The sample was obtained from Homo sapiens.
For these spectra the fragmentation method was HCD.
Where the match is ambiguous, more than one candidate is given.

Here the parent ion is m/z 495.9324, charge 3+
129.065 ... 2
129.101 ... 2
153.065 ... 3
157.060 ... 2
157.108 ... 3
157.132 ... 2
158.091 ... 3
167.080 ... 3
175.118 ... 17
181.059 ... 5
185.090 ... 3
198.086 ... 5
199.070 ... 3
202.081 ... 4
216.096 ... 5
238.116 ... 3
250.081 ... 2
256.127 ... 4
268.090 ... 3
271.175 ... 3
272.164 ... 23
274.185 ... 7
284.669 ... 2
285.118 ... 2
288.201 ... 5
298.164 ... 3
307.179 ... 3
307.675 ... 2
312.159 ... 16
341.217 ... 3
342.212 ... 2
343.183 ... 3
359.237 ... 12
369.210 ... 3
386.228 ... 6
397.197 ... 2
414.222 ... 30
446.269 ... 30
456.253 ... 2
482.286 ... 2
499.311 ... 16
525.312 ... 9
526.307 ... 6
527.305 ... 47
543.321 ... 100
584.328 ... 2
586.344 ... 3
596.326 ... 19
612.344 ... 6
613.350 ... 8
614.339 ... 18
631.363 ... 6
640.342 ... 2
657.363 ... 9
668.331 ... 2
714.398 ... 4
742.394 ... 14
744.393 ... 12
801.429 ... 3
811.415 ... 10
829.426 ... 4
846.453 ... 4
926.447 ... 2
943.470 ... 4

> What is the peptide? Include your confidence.
RWALSQSNPSALR (near certain, 99%)

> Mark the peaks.
| m/z | ion |
|---|---|
| 157.108 | y1-H2O |
| 158.091 | y1-NH3 |
| 167.080 | internal PS-H2O |
| 175.118 | y1 |
| 185.090 | internal PS |
| 198.086 | internal SQ-H2O |
| 202.081 | internal SN |
| 216.096 | internal SQ |
| 238.116 | internal PSA-H2O |
| 256.127 | internal PSA |
| 271.175 | y2-NH3 |
| 272.164 | y5 2+ |
| 288.201 | y2 |
| 307.675 | b5 2+ |
| 342.212 | y3-NH3 |
| 343.183 | b2 |
| 359.237 | y3 |
| 369.210 | internal PSAL |
| 386.228 | a3 |
| 397.197 | b3-NH3 |
| 414.222 | b3 |
| 446.269 | y4 |
| 499.311 | a4 |
| 525.312 | y5-H2O |
| 527.305 | b4 |
| 543.321 | y5 |
| 586.344 | a5 |
| 596.326 | b5-H2O |
| 614.339 | b5 |
| 640.342 | y6-NH3 |
| 657.363 | y6 |
| 714.398 | a6 |
| 742.394 | b6 |
| 744.393 | y7 |
| 801.429 | a7 |
| 811.415 | b7-H2O |
| 829.426 | b7 |
| 926.447 | b8-NH3 |
| 943.470 | b8 |

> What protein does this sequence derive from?
Transitional endoplasmic reticulum ATPase (VCP, P55072), residues 453 to 465.

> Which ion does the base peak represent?
m/z 543.321: y5, the last 5 residues (PSALR), charge 1+.

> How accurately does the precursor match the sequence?
The computed m/z is 495.9355; the error is therefore -6.3 ppm.